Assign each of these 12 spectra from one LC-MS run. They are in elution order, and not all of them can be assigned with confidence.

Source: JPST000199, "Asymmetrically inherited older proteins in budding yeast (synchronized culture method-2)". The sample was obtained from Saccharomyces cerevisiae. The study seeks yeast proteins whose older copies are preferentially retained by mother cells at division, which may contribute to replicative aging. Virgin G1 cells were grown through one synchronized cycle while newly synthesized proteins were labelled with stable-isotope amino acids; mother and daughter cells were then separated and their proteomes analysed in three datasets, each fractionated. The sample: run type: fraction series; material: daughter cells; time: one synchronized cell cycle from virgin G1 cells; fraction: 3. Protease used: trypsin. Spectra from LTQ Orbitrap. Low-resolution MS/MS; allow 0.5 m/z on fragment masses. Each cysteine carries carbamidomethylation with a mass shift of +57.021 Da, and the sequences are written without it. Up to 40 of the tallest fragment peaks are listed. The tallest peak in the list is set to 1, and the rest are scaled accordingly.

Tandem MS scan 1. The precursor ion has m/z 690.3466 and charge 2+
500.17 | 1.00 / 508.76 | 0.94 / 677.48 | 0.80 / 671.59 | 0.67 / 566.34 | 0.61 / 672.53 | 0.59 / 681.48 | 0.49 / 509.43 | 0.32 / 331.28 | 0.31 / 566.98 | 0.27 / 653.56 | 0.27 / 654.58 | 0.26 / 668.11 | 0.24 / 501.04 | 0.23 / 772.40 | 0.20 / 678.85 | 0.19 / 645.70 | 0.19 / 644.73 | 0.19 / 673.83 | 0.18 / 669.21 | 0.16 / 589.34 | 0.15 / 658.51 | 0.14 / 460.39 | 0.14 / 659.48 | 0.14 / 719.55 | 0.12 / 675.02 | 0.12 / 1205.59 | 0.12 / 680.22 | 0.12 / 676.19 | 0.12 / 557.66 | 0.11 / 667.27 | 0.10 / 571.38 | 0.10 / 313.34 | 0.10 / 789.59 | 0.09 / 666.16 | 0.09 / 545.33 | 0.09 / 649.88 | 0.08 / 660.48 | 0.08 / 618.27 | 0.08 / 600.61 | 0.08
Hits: unassigned

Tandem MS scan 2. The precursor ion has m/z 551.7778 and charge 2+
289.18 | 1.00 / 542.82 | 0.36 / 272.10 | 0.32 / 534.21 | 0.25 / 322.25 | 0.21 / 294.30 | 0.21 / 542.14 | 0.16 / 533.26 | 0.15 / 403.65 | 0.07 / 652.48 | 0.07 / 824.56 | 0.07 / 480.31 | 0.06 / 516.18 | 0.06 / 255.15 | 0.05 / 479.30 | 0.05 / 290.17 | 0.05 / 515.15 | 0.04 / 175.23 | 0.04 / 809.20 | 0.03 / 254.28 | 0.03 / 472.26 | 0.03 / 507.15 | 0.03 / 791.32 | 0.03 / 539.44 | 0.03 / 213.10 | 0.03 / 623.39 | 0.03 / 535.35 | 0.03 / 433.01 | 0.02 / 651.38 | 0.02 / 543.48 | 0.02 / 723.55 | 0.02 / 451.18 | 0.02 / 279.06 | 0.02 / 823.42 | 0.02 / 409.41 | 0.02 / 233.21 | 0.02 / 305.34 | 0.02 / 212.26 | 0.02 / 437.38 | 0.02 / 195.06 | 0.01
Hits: unidentified

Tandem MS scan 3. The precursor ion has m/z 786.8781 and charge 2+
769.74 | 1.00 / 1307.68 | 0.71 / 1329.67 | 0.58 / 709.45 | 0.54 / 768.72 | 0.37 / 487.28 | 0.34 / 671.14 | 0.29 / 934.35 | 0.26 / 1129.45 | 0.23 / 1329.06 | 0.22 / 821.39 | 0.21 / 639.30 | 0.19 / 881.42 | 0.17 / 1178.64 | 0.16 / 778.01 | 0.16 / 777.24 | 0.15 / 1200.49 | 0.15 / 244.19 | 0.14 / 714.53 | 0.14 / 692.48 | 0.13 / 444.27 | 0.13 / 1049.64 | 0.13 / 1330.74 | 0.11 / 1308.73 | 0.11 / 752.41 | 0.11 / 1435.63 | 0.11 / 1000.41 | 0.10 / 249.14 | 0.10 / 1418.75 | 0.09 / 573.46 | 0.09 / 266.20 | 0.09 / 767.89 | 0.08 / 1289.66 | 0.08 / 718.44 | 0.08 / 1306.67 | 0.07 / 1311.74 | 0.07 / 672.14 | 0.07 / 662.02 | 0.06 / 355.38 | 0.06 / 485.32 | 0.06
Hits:
1. (-17.03)-QMSNEQPLMSLSPK, probability 0.90
Fragment matches: 244.19 y2, 1000.41 y9, 573.46 b5, 1129.45 b10, 1329.67 b12, 1311.74 b12-H2O, 444.27 y4 or b4, 778.01 parent-H2O++

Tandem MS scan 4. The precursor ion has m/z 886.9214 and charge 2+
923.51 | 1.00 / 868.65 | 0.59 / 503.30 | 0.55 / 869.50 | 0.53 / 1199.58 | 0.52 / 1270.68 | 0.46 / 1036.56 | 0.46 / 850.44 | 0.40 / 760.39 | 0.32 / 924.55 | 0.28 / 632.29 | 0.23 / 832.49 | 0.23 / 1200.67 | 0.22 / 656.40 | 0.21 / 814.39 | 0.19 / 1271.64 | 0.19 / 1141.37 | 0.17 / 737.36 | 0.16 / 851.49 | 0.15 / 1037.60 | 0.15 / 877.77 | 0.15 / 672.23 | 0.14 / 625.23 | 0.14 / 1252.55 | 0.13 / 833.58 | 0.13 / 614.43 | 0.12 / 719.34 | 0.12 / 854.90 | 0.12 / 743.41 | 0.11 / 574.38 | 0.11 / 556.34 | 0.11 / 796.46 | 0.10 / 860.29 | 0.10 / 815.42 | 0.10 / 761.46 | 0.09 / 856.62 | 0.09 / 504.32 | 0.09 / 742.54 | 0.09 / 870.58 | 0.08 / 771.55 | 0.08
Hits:
1. TSADQAYIYQEPSATK, probability 0.90
Fragment matches: 503.30 y5, 632.29 y6, 760.39 y7, 923.51 y8, 1036.56 y9, 1199.58 y10, 1270.68 y11, 574.38 b6, 737.36 b7, 850.44 b8, 614.43 y6-H2O, 743.41 y7-NH3, 556.34 b6-H2O, 719.34 b7-H2O, 832.49 b8-H2O, 1252.55 b11-H2O, 877.77 parent-H2O++, 504.32 y5 isotope, 761.46 y7 isotope, 833.58 b8-H2O isotope, 851.49 b8 isotope, 924.55 y8 isotope, 1037.60 y9 isotope, 1200.67 y10 isotope, 1271.64 y11 isotope

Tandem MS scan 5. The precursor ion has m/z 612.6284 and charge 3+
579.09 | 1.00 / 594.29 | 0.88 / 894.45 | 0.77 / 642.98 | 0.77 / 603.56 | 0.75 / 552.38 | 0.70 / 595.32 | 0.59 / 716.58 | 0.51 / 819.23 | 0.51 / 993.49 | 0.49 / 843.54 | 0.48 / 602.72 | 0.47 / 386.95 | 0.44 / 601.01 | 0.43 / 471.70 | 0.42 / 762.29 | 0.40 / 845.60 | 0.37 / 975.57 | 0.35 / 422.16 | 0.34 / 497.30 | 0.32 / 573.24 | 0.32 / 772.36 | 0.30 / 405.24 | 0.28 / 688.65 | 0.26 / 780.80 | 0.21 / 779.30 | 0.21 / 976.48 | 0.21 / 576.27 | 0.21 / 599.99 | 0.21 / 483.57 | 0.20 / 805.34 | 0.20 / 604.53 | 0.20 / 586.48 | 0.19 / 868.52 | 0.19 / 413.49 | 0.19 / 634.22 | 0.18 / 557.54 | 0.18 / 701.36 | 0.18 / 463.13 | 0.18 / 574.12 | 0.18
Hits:
1. KEEEANAAVDNIFEEK, probability 0.99
Fragment matches: 405.24 y3, 552.38 y4, 779.30 y6, 894.45 y7, 993.49 y8, 497.30 y8++, 701.36 b6, 772.36 b7, 386.95 b7++, 843.54 b8, 422.16 b8++, 471.70 b9++, 586.48 b11++, 642.98 b12++, 716.58 b13++, 845.60 b15++, 780.80 b14++ or y14-H2O++

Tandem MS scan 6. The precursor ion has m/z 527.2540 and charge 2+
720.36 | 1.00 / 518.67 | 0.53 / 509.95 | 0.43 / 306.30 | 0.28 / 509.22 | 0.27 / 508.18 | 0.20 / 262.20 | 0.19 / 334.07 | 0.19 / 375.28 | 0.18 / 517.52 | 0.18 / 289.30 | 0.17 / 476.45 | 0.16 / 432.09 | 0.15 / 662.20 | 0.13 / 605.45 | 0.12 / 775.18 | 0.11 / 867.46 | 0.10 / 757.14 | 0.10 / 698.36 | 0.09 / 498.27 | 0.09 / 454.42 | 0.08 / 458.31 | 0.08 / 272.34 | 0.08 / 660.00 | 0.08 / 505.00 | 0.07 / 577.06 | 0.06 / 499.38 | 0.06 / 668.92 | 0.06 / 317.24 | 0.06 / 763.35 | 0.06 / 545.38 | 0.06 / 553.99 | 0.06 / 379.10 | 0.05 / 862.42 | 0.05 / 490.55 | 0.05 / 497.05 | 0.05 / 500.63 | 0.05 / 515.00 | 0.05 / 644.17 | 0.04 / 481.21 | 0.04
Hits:
1. WFDETISR, probability 0.98
Fragment matches: 262.20 y2, 375.28 y3, 476.45 y4, 605.45 y5, 720.36 y6, 867.46 y7, 334.07 b2, 458.31 y4-H2O, 862.42 b7-NH3, 306.30 a2, 518.67 parent-H2O++

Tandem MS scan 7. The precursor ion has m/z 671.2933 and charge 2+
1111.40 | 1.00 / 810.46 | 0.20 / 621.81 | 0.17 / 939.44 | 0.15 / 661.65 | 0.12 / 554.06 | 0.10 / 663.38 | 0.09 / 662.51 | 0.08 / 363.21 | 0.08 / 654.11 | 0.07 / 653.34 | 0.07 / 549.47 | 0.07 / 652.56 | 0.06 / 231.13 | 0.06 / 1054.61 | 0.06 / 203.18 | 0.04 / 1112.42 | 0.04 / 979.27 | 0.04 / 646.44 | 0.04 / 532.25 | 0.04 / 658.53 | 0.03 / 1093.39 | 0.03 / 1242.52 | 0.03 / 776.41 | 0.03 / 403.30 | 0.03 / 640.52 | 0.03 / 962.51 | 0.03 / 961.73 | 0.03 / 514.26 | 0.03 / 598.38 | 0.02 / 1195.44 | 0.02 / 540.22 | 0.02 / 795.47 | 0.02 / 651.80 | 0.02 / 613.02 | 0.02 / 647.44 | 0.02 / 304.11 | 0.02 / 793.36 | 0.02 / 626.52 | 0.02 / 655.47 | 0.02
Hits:
1. VMGDEFNWSEK, probability 0.99
Fragment matches: 363.21 y3, 549.47 y4, 663.38 y5, 810.46 y6, 939.44 y7, 1054.61 y8, 1111.40 y9, 1242.52 y10, 621.81 y10++, 231.13 b2, 403.30 b4, 1195.44 b10, 646.44 y5-NH3, 514.26 b5-H2O, 776.41 b7-NH3, 962.51 b8-NH3, 203.18 a2, 647.44 y5-NH3 isotope, 1112.42 y9 isotope

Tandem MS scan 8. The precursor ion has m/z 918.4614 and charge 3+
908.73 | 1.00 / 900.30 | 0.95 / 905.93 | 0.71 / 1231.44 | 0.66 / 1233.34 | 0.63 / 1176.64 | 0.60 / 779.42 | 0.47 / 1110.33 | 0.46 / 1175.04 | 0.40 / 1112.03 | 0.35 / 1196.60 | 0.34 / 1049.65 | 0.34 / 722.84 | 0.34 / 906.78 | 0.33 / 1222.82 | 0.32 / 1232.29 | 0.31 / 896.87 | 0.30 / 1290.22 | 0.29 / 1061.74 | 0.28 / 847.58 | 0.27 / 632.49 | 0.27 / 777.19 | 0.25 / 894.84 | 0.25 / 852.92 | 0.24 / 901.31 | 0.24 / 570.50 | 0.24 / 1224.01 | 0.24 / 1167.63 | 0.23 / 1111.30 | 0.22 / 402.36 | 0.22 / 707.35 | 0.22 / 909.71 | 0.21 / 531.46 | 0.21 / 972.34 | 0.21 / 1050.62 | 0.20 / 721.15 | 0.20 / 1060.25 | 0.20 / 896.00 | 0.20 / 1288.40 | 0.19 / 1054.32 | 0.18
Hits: not identified

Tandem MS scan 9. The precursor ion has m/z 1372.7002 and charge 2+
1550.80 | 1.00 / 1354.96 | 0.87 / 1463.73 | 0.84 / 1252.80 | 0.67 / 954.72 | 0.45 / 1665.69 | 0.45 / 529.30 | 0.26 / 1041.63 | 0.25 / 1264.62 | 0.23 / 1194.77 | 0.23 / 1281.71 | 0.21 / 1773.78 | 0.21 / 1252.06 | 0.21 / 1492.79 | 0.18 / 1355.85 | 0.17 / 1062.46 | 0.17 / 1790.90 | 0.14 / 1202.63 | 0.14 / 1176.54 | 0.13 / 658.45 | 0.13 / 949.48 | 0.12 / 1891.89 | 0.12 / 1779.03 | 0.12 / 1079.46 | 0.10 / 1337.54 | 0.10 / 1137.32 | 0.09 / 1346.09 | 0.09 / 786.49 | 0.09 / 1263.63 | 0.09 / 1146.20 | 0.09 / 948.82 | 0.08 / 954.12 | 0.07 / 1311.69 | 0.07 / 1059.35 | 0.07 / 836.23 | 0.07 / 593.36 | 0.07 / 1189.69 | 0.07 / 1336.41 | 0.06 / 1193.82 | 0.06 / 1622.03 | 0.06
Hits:
1. QIVLGVQDLLDSPNPNSPAQEPAWR, probability 0.99
Fragment matches: 529.30 y4, 658.45 y5, 786.49 y6, 954.72 y8, 1041.63 y9, 1252.80 y11, 1463.73 y13, 1550.80 y14, 1665.69 y15, 1779.03 y16, 1891.89 y17, 1146.20 y21++, 1202.63 y22++, 1252.06 y23++, 1079.46 b10, 1194.77 b11, 1281.71 b12, 1492.79 b14, 1790.90 b17, 1137.32 y21-H2O++, 1193.82 y22-H2O++, 593.36 b6-NH3, 948.82 b9-H2O, 949.48 b9-NH3, 1062.46 b10-NH3, 1176.54 b11-H2O, 1263.63 b12-H2O, 1264.62 b12-NH3, 1773.78 b17-NH3

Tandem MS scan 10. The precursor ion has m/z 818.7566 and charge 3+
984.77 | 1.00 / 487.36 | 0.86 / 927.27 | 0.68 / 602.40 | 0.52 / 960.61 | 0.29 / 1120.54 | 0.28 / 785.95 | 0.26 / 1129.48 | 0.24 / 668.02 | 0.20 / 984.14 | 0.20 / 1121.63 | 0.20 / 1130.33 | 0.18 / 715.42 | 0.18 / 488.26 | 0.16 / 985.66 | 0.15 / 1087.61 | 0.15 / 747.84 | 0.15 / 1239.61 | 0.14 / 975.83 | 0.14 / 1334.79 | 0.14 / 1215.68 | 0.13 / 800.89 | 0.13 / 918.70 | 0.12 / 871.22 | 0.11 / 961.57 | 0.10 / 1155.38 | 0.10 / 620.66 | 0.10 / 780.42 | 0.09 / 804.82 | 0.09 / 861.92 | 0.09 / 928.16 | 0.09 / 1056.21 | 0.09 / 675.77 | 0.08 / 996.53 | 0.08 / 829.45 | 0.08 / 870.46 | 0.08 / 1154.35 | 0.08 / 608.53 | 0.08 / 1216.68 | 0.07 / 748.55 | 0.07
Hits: unidentified

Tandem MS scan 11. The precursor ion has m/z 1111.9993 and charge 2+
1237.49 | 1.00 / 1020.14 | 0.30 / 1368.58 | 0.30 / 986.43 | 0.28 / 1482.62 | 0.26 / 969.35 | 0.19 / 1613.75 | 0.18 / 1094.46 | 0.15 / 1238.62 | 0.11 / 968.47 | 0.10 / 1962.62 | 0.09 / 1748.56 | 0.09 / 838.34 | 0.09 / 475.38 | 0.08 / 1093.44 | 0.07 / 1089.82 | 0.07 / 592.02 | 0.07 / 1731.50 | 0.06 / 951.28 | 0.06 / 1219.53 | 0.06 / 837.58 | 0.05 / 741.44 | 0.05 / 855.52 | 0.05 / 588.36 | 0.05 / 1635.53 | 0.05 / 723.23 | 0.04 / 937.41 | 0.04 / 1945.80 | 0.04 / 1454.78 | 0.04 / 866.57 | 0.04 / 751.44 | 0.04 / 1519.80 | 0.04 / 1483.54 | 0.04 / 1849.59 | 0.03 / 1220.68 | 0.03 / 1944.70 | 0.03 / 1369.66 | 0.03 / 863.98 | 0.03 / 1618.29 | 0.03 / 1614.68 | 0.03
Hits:
1. SFDFLMNMPNCDYLTLNK, probability 0.99
Fragment matches: 475.38 y4, 588.36 y5, 751.44 y6, 866.57 y7, 1237.49 y10, 1368.58 y11, 1482.62 y12, 1613.75 y13, 863.98 y14++, 937.41 y15++, 741.44 b6, 986.43 b8, 1635.53 b13, 1748.56 b14, 1849.59 b15, 1962.62 b16, 1219.53 y10-H2O, 723.23 b6-H2O, 837.58 b7-H2O, 838.34 b7-NH3, 968.47 b8-H2O, 969.35 b8-NH3, 1731.50 b14-NH3, 1944.70 b16-H2O, 1238.62 y10 isotope, 1369.66 y11 isotope, 1483.54 y12 isotope, 1614.68 y13 isotope

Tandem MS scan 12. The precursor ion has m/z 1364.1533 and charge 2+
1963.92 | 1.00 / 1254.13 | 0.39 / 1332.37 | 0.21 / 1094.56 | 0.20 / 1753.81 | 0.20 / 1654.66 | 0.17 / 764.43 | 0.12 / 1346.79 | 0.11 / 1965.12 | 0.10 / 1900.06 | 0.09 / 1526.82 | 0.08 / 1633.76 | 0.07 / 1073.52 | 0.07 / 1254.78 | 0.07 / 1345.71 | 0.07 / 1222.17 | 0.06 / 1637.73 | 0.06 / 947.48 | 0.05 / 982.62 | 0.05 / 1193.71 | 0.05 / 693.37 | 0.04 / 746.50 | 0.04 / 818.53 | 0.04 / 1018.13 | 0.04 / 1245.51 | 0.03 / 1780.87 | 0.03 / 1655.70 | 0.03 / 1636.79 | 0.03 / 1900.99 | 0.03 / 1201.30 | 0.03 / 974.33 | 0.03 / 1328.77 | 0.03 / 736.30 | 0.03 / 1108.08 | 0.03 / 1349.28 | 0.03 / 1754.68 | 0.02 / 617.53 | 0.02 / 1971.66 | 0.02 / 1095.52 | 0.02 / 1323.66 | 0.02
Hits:
1. GYPEVFAPIVQM(+15.99)WVFEEEINGEK, probability 0.70
2. GYPEVFAPIVQMW(+15.99)VFEEEINGEK, probability 0.15
Fragment matches (top candidate): 818.53 y7, 947.48 y8, 1094.56 y9, 1193.71 y10, 1526.82 y12, 1654.66 y13, 1753.81 y14, 1963.92 y16, 982.62 y16++, 1018.13 y17++, 1254.13 y21++, 693.37 b6, 764.43 b7, 1073.52 b10, 1633.76 b14, 1780.87 b15, 1636.79 y13-H2O, 1637.73 y13-NH3, 746.50 b7-H2O, 736.30 a7, 1095.52 y9 isotope, 1655.70 y13 isotope, 1754.68 y14 isotope